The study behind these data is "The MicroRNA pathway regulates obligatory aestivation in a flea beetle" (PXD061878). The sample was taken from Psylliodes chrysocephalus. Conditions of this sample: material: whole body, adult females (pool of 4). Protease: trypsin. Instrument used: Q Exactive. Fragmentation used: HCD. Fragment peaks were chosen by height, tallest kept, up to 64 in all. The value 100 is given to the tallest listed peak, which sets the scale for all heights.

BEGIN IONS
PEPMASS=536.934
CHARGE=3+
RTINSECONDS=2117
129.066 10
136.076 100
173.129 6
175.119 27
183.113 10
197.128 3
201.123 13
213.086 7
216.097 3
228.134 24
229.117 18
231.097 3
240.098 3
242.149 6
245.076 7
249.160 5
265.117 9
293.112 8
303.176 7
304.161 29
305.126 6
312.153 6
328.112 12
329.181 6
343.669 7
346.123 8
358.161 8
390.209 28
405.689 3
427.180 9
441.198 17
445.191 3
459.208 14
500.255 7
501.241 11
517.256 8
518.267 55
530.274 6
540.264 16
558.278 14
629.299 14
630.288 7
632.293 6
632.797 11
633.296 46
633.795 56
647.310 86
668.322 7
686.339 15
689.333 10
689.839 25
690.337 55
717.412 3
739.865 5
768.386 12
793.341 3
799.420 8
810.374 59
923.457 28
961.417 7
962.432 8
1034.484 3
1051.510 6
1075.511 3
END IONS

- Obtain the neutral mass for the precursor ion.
  Neutral mass = 3 × (m/z − 1.00728) = 1607.780 Da.

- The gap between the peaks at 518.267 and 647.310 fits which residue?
  The peaks are 129.043 apart, matching glutamate (E) with residue mass 129.043.

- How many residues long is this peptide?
  13 residues long.

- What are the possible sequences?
  #1 LDETVQLYEQSQR - 0.99

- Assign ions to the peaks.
  - y1, 175.119
- y2, 303.176
- y3, 390.209
- y4, 518.267
- y5, 647.310
- y6, 810.374
- y6++, 405.689
- y7, 923.457
- y8, 1051.510
- b2, 229.117
- b3, 358.161
- b4, 459.208
- b5, 558.278
- b6, 686.339
- b7, 799.420
- y4-H2O, 500.255
- y4-NH3, 501.241
- y5-H2O, 629.299
- y5-NH3, 630.288
- y6-NH3, 793.341
- y8-NH3, 1034.484
- y8-H2O++, 517.256
- b4-H2O, 441.198
- b5-H2O, 540.264
- b6-H2O, 668.322
- a2, 201.123
- ET-H2O internal, 213.086
- QS internal, 216.097
- VQ internal, 228.134
- ET internal, 231.097
- QL internal, 242.149
- DE internal, 245.076
- YE-CO internal, 265.117
- YE internal, 293.112
- DET-H2O internal, 328.112
- TVQ internal, 329.181
- DET internal, 346.123
- DETV internal, 445.191
- Y immonium, 136.076

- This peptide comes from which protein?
  Paramyosin (PSYICH_LOCUS13448, A0A9P0GES1), residues 388 to 400.

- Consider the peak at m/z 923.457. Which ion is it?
  What appears at m/z 923.457 is y7, namely the last 7 residues (LYEQSQR), charge 1+.